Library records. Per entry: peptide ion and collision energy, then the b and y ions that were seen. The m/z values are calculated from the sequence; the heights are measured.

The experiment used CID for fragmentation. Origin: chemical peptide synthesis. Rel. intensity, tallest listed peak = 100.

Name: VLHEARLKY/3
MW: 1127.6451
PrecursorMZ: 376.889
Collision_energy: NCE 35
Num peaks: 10
213.1598 5 b2
325.7029 10 y5++
350.2187 3 b3
390.2242 3 y6++
458.7536 100 y7++
474.2929 3 b8++
479.2613 4 b4
515.2957 12 y8++
650.3984 1 y5
779.4410 1 y6

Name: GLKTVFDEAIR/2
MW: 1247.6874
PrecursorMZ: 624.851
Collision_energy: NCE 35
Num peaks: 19
288.2030 2 y2
299.2078 7 b3
359.2401 6 y3
400.2554 14 b4
481.2531 13 b9++
488.2827 29 y4
499.3239 21 b5
539.7982 78 y9++
596.3402 10 y10++
603.3097 16 y5
646.3923 5 b6
750.3781 81 y6
761.4192 16 b7
849.4465 64 y7
890.4618 3 b8
950.4942 100 y8
961.4989 3 b9
1074.5830 4 b10
1078.5891 4 y9

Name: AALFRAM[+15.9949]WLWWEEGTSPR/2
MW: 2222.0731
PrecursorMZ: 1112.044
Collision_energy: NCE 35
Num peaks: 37
359.2037 10 y3
460.2514 3 y4
517.2729 100 y5
538.7891 3 b9++
559.3351 17 b5
630.3722 7 b6
631.8288 3 b10++
646.3155 69 y6
723.8437 10 y11++
724.8685 7 b11++
775.3581 28 y7
777.4076 17 b7
789.3897 10 b12++
797.3614 10 y12++
832.8799 10 y13++
853.9110 14 b13++
882.4218 14 b14++
910.9305 3 y14++
932.9456 21 b15++
961.4374 62 y8
963.4869 24 b8
976.4616 90 b16++
984.4647 17 y15++
1024.9880 28 b17++
1041.0067 17 y16++
1076.5709 45 b9
1147.5167 86 y9
1260.6007 41 y10
1262.6503 34 b10
1446.6801 55 y11
1448.7296 24 b11
1577.7722 76 b12
1593.7155 14 y12
1664.7526 24 y13
1706.8148 72 b13
1864.8839 10 b15
1951.9160 24 b16

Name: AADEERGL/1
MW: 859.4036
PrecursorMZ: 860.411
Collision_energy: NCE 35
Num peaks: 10
258.1085 2 b3
345.2245 29 y3
387.1510 6 b4
474.2671 71 y4
516.1936 6 b5
603.3097 100 y5
672.2947 38 b6
718.3366 12 y6
729.3162 40 b7
789.3737 2 y7